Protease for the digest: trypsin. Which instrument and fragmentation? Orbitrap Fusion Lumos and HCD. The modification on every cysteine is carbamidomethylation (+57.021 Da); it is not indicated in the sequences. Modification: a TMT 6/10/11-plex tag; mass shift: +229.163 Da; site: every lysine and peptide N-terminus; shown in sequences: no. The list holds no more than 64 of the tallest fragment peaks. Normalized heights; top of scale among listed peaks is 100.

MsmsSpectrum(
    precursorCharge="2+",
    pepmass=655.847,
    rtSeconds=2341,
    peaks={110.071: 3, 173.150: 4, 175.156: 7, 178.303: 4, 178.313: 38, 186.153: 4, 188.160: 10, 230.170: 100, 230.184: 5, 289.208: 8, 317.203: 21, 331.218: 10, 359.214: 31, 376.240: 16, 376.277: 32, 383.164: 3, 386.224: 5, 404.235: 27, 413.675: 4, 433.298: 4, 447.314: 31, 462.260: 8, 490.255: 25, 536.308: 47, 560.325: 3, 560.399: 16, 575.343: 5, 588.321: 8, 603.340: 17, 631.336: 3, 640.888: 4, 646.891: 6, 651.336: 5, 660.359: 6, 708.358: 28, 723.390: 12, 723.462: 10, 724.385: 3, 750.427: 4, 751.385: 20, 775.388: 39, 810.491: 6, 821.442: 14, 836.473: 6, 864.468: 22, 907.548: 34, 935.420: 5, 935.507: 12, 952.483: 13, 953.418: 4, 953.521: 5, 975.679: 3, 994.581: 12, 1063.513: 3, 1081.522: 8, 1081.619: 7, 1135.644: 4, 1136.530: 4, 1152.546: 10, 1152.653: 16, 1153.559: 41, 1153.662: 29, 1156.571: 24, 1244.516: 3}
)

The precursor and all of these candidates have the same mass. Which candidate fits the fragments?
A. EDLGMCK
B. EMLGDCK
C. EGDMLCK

B, peptide EMLGDCK. Looking at matched b and y ions, we get 6 for A, 12 for B and 6 for C.

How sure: 99%
Peak labels: 376.277: y1, 536.308: y2, 651.336: y3, 708.358: y4, 821.442: y5, 952.483: y6, 359.214: b1, 490.255: b2, 603.340: b3, 660.359: b4, 775.388: b5, 935.420: b6, 331.218: a1, 462.260: a2, 575.343: a3, 230.170: cleaved tag
Likely co-fragmented peptide: SSPSYLAK, 2+, precursor 655.89. Ions: 404.235: b2, 447.314: y2, 560.399: y3, 588.321: b4, 723.462: y4, 751.385: b5, 810.491: y5, 864.468: b6, 907.548: y6, 935.507: b7, 994.581: y7